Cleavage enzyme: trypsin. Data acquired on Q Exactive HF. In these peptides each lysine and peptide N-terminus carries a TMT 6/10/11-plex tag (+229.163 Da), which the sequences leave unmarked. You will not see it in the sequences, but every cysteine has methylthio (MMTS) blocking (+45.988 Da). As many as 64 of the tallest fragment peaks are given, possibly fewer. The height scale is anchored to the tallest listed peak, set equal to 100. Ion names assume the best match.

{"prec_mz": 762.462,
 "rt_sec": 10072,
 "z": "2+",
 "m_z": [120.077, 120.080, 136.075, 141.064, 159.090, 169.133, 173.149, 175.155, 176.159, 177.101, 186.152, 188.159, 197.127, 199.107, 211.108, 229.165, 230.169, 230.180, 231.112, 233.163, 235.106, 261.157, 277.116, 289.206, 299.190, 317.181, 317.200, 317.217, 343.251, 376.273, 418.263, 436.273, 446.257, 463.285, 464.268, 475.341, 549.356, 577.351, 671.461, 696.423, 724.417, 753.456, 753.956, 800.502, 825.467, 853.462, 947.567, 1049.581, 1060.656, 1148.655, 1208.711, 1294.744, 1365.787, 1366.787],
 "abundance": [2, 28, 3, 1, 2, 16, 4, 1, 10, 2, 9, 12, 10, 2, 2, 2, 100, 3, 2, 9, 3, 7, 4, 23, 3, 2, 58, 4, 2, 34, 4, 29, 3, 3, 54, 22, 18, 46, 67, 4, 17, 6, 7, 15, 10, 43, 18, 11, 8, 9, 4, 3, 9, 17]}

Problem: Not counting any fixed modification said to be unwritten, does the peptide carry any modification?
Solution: Modifications to report: none.

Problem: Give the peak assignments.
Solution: immonium F 120.080 | internal PV-CO 169.133 | internal PV 197.127 | whole tag 230.169 | internal FL-CO 233.163 | internal FL 261.157 | internal FE 277.116 | a(1) 289.206 | b(1) 317.200 | y(1) 376.273 | a(2) 436.273 | b(2)-H2O 446.257 | b(2) 464.268 | y(2) 475.341 | a(3) 549.356 | b(3) 577.351 | y(4) 671.461 | a(4) 696.423 | b(4) 724.417 | precursor-H2O++ 753.456 | precursor-H2O++ isotope 753.956 | y(5) 800.502 | a(5) 825.467 | b(5) 853.462 | y(6) 947.567 | b(7) 1049.581 | y(7) 1060.656 | b(8) 1148.655

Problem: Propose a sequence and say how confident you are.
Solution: SFLFEPVVK, 0.99

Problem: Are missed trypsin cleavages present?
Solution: Zero.

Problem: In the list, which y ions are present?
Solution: y1, y2, y4, y5, y6 and y7.

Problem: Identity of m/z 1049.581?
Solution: The peak at m/z 1049.581 belongs to b(7), i.e. the first 7 residues (SFLFEPV), charge 1+.

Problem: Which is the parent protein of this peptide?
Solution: Serine/threonine-protein phosphatase 4 regulatory subunit 3A (Ppp4r3a, Q6P2K6, Mus musculus), residues 564 to 572 (other genes whose proteins hold it: 1).